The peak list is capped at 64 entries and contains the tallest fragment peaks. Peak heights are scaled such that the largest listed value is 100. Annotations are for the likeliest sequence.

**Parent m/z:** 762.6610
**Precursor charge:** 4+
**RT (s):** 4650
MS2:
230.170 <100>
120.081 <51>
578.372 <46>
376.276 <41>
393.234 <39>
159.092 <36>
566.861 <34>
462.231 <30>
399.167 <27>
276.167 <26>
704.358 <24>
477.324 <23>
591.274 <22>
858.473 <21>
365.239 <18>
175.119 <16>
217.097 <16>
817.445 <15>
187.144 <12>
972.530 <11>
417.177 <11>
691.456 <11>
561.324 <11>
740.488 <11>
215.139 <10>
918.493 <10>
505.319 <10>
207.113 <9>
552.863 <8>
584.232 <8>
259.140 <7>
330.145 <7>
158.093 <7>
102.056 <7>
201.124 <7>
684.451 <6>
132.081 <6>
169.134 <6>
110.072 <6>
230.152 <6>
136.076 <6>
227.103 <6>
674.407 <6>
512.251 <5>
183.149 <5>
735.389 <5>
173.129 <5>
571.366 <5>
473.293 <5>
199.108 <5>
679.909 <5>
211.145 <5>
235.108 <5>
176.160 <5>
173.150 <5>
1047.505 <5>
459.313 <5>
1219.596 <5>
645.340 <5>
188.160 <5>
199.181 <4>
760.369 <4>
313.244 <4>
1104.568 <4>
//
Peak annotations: y1 +R (175.119); y2 +T (276.167); y4 +GE (462.231); y5 +E (591.274); y6 +L (704.358); y7 +L (817.445); y8 +T (918.493); y9 +W (1104.568); y10 +D (1219.596); b1 +[+229.1629]-Y (393.234); b3 +PA (561.324); b4 +L (674.407); b6²⁺ +TK[+229.1629] (566.861); b8²⁺ +PE (679.909); b11²⁺ +NQD (858.473); b13²⁺ +ID (972.530); y1-NH3 (158.093); y2-NH3 (259.140); a1 (365.239); internal PENQD (584.232); internal PALTK[+229.1629] (740.488); Imm-E (102.056); Imm-Y (136.076); Imm-W (159.092); tag ion (230.170)
Ranked matches:
  [+229.1629]-YPALTK[+229.1629]PENQDIDWTLLEGETR (99%)
Bond coverage: 15 of 21
Protein match: Plastin-3 (Pls3, Q99K51)
Residues whose order the peaks leave open: P2-A3, T5-K6, P7-E8, N9-D11, G19-E20

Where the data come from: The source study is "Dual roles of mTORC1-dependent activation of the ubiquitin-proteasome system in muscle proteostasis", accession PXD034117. Biological source: Mus musculus. Experimental condition: material: skeletal muscle. Proteins were cut into peptides with trypsin. Source instrument: Q Exactive HF.